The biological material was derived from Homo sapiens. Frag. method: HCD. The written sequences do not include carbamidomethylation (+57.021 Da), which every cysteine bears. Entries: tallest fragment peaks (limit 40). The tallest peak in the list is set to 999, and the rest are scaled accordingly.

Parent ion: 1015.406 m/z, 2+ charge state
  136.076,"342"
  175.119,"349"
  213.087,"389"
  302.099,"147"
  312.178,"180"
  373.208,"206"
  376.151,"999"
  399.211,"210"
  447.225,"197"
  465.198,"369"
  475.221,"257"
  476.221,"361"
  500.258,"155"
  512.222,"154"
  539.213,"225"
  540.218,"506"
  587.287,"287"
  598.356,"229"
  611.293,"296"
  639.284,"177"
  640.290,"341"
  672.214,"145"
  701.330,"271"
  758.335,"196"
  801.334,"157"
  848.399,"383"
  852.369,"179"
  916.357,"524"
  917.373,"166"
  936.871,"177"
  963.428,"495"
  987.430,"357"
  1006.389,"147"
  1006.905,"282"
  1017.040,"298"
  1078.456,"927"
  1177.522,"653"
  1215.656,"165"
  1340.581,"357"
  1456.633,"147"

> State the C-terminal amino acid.
It is arginine (R).

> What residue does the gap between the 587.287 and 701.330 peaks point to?
The gap comes to 114.043. The residue that fits is asparagine (N), residue mass 114.043.

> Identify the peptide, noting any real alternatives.
GTGEDDDYVDDFNSTSHR 99%

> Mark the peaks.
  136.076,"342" Y immonium
  175.119,"349" y1
  213.087,"389" unknown
  302.099,"147" int(GED)
  312.178,"180" y2
  373.208,"206" unknown
  376.151,"999" unknown
  399.211,"210" y3
  447.225,"197" unknown
  465.198,"369" unknown
  475.221,"257" unknown
  476.221,"361" unknown
  500.258,"155" y4
  512.222,"154" unknown
  539.213,"225" unknown
  540.218,"506" unknown
  587.287,"287" y5
  598.356,"229" unknown
  611.293,"296" unknown
  639.284,"177" unknown
  640.290,"341" unknown
  672.214,"145" b7-H2O
  701.330,"271" y6
  758.335,"196" unknown
  801.334,"157" unknown
  848.399,"383" y7
  852.369,"179" unknown
  916.357,"524" unknown
  917.373,"166" unknown
  936.871,"177" unknown
  963.428,"495" y8
  987.430,"357" unknown
  1006.389,"147" precursor-H2O++
  1006.905,"282" unknown
  1017.040,"298" unknown
  1078.456,"927" y9
  1177.522,"653" y10
  1215.656,"165" unknown
  1340.581,"357" y11
  1456.633,"147" unknown

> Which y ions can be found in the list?
y1, y2, y3, y4, y5, y6, y7, y8, y9, y10 and y11.

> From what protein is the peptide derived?
Centrosomal protein 43 (CEP43, O95684), residues 330 to 347.